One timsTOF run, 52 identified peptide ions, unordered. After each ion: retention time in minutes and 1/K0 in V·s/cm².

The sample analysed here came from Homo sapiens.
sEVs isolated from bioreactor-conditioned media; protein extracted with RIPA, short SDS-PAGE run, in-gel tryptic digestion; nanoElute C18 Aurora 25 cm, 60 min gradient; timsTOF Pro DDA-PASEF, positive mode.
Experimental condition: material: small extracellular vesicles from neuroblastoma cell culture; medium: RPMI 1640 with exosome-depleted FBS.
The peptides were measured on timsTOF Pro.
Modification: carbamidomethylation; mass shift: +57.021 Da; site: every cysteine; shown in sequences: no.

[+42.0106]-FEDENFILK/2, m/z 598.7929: 46.2 min, 1/K0 0.926
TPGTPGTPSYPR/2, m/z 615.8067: 16.2 min, 1/K0 0.909
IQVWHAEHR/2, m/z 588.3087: 11.3 min, 1/K0 0.923
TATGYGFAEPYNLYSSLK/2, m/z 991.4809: 43.6 min, 1/K0 1.173
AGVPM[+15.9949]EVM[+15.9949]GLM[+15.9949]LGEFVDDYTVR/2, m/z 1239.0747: 49.3 min, 1/K0 1.288
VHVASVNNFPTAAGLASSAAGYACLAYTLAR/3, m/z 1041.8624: 53.9 min, 1/K0 1.100
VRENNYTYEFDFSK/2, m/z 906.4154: 28.5 min, 1/K0 1.123
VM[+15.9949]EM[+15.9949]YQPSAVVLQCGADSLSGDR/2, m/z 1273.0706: 35.9 min, 1/K0 1.275
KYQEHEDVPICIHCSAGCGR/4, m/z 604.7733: 16.3 min, 1/K0 0.893
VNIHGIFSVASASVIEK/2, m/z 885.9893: 39.7 min, 1/K0 1.143
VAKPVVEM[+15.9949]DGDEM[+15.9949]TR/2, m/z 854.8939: 11.2 min, 1/K0 1.066
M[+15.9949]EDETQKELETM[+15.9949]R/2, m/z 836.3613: 11.5 min, 1/K0 1.044
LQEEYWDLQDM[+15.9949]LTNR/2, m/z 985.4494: 39.3 min, 1/K0 1.143
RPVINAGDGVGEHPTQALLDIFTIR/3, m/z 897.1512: 47.4 min, 1/K0 1.006
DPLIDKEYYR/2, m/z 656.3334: 22.0 min, 1/K0 0.960
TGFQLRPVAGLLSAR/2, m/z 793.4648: 38.7 min, 1/K0 1.094
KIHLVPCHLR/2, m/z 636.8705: 12.4 min, 1/K0 0.945
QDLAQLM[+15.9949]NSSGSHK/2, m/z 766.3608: 12.8 min, 1/K0 1.026
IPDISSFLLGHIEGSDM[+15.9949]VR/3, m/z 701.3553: 50.7 min, 1/K0 0.908
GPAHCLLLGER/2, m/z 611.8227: 19.5 min, 1/K0 0.933
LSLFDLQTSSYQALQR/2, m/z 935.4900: 46.7 min, 1/K0 1.152
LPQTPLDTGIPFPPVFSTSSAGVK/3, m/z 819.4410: 54.9 min, 1/K0 1.074
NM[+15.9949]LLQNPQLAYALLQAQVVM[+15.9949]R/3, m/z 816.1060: 51.3 min, 1/K0 1.088
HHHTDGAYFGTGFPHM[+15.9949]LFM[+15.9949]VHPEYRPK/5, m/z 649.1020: 29.0 min, 1/K0 0.924
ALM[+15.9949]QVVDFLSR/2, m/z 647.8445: 42.1 min, 1/K0 0.959
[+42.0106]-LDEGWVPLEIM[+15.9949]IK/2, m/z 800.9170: 55.2 min, 1/K0 1.048
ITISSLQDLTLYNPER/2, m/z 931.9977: 46.7 min, 1/K0 1.146
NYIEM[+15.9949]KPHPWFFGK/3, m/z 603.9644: 29.9 min, 1/K0 0.877
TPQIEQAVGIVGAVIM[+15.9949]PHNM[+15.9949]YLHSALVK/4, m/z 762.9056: 48.0 min, 1/K0 1.018
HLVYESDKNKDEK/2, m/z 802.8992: 8.7 min, 1/K0 1.070
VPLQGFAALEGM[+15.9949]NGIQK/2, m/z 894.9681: 37.8 min, 1/K0 1.119
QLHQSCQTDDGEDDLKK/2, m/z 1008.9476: 9.6 min, 1/K0 1.163
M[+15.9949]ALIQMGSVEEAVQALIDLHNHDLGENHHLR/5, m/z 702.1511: 51.9 min, 1/K0 0.939
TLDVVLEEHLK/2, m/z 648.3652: 30.7 min, 1/K0 0.994
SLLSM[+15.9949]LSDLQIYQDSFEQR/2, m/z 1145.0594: 54.5 min, 1/K0 1.256
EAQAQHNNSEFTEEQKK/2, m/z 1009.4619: 9.0 min, 1/K0 1.149
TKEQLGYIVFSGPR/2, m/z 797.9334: 31.9 min, 1/K0 1.057
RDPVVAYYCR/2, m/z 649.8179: 17.7 min, 1/K0 0.927
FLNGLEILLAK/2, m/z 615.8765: 52.3 min, 1/K0 0.934
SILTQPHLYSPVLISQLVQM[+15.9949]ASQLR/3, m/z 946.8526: 57.9 min, 1/K0 1.024
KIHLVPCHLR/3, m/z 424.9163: 12.4 min, 1/K0 0.751
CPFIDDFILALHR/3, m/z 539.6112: 52.4 min, 1/K0 0.822
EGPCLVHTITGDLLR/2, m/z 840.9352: 39.2 min, 1/K0 1.081
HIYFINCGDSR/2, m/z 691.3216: 21.6 min, 1/K0 0.964
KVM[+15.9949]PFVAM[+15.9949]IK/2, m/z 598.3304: 19.9 min, 1/K0 0.926
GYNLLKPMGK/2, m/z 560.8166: 23.0 min, 1/K0 0.900
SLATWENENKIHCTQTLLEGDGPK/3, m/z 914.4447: 30.6 min, 1/K0 1.037
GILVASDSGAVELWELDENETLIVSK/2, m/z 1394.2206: 55.9 min, 1/K0 1.392
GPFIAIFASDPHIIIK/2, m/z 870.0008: 48.6 min, 1/K0 1.187
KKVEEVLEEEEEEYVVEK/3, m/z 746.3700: 30.7 min, 1/K0 0.914
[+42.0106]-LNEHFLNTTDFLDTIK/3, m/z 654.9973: 49.9 min, 1/K0 0.898
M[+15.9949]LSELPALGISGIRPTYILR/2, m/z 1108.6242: 47.7 min, 1/K0 1.402